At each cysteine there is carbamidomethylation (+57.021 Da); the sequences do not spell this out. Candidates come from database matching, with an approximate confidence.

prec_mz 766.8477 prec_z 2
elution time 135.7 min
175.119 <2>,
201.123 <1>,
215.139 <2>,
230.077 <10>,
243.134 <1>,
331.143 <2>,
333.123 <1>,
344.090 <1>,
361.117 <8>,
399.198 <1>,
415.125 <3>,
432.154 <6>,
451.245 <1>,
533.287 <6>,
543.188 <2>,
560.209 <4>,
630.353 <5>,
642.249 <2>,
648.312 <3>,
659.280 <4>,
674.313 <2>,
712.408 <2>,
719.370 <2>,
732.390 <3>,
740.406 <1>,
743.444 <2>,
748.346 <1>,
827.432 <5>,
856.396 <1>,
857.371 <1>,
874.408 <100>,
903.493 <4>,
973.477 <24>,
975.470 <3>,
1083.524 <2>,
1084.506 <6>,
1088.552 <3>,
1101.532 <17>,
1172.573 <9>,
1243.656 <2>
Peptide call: DNMAQVPEDMVQR
ID confidence: 99%
Also possible: none found
Calculated mass: 1531.6759 Da
Matched intensity: 83%
Source protein: Protein translocase subunit SecA (secA, A0A2X0UG52)
Position in protein: 187-199
Species: Schaalia odontolytica
Observed mass: 1531.681 Da
Fragment annotation:
874.408 y7
973.477 y8
1101.532 y9
230.077 b2
1172.573 y10
361.117 b3
1084.506 y9-NH3
533.287 y4
432.154 b4
659.280 b6
560.209 b5
648.312 y5
415.125 b4-NH3
642.249 b6-NH3
175.119 y1
331.143 internal MAQ
543.188 b5-NH3
1083.524 y9-H2O
344.090 b3-NH3
856.396 y7-H2O
333.123 a3

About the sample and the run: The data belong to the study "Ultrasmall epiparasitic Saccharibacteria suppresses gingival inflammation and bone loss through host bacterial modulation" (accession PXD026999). The biological material was derived from Schaalia odontolytica. Recorded for this sample: material: cell wall; medium: brain heart infusion (BHI) broth; time: 24 h growth; extract: mutanolysin-released cell wall proteins. Digestion protease: trypsin. The peptides were measured on Orbitrap Fusion.